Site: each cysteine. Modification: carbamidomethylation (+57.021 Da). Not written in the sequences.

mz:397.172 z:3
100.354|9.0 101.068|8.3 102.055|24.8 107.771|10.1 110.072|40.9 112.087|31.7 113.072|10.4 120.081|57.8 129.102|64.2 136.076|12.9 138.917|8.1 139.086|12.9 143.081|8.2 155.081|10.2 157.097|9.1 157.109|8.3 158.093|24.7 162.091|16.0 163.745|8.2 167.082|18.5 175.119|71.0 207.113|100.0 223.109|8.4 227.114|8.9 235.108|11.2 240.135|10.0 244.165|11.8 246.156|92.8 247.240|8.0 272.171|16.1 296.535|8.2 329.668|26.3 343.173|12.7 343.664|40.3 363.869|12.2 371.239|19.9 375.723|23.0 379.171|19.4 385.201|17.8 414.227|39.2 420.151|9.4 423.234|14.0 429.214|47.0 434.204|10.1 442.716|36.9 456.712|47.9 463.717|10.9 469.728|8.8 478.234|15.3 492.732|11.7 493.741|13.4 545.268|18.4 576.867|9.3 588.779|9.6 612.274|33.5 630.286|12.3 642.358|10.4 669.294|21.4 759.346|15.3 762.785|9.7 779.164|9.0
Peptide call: unknown
Observed mass: 1188.494 Da

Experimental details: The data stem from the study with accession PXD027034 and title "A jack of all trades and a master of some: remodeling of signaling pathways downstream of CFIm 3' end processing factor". The sample under study is from Homo sapiens. Conditions of this sample: material: cultured cells (cell line). Instrument = Q Exactive HF.